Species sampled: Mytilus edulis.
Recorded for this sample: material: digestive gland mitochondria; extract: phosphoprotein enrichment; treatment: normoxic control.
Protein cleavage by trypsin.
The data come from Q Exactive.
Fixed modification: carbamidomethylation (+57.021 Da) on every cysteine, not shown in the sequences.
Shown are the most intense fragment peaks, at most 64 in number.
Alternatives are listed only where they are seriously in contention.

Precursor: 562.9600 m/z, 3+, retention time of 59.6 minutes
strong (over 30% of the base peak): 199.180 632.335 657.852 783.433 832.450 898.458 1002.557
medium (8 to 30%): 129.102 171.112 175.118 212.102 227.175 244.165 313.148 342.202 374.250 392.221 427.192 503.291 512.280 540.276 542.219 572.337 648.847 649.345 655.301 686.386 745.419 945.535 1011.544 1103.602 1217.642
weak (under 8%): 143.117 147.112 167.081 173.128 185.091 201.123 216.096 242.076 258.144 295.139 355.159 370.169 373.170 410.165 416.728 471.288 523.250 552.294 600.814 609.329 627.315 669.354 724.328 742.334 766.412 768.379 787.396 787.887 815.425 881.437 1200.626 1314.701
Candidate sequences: none found
Observed mass: 1685.858 Da